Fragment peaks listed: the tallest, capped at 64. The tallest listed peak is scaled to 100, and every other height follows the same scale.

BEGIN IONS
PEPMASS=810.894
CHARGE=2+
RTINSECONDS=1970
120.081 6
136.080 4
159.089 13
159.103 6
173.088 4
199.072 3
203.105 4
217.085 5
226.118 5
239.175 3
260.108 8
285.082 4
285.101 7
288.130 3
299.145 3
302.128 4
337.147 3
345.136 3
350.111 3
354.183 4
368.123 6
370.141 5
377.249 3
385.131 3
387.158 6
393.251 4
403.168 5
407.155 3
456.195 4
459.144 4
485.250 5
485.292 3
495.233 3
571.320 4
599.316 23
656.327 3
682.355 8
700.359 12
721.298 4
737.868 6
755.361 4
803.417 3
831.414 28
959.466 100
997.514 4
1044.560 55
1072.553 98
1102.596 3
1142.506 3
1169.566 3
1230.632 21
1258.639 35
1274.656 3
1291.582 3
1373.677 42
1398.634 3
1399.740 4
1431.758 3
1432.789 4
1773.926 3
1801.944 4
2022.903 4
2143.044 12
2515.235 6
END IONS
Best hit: DDRLVTMQIWDTAG
ID confidence: 99%
PTMs: none
Chemical formula: C69H109N19O24S
Calculated mass: 1619.7614 Da
Bond coverage: 9 of 13
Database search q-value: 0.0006
Protein match: Ras-related protein Rab-7a (RAB7A, P51149)
Residues: 53-66
Identified fragments: immonium W = 159.089, internal DT-18 = 199.072, internal DT = 217.085, internal MQ = 260.108, y_4-18 = 345.136, b_3-17 = 370.141, b_3 = 387.158, internal WDT = 403.168, a_5 = 571.320, b_5 = 599.316, b_6-18 = 682.355, b_6 = 700.359, b_12^2+ = 737.868, a_7 = 803.417, b_7 = 831.414, b_8 = 959.466, a_9 = 1044.560, b_9 = 1072.553, a_10 = 1230.632, b_10 = 1258.639, b_11 = 1373.677

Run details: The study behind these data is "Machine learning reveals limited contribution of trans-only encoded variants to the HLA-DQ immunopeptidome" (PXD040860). The sample comes from Homo sapiens. Conditions of this sample: run type: fraction series; strain: IHW09060; material: HLA-homozygous B lymphoblastoid cells; medium: RPMI with 15% fetal bovine serum and sodium pyruvate; extract: HLA-DQ-bound peptides (SPVL3 antibody affinity eluate); fraction: RP-HPLC fraction 24. The peptides under study were measured in the absence of a protease digestion step. Analysis was carried out on TripleTOF 5600.